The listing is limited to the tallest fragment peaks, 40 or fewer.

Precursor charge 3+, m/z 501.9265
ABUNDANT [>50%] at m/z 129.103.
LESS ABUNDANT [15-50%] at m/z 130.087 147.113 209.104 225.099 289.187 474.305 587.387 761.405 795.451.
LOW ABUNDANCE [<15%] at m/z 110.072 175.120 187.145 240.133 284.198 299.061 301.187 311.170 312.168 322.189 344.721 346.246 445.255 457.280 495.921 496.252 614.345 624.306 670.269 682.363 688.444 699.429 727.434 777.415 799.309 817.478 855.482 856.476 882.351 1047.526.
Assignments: y1-H2O at 129.10, y1-NH3 at 130.09, y1 at 147.11, b2-NH3 at 240.13, b3-NH3 at 311.17, y6++ at 344.72, y3 at 346.25, y4-NH3 at 457.28, y4 at 474.31, precursor-H2O+++ at 495.92, precursor-NH3+++ at 496.25, y5 at 587.39, y11++ at 624.31, b6-NH3 at 670.27, y6 at 688.44, b7-NH3 at 799.31, y7 at 817.48, y9 at 1047.53
Interpretation: QKAEDDETLQAKK
Confidence: near certain
Modifications: none
Formula: C62H106N18O25
Calculated monoisotopic mass: 1502.7577 Da
Precursor mass error: +0.0 ppm
Share of listed intensity explained: 58%
Source protein: Treacle protein (Tcof1, O08784)
Position in protein: 63-75

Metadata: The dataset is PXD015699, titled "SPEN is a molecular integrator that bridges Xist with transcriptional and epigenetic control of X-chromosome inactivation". The sample originates from Mus musculus. Conditions of this sample: material: nuclear extract; extract: GFP-trap immunoprecipitate. Protease: trypsin. Mass spectrometer: Q Exactive HF-X. Fragmentation method: HCD.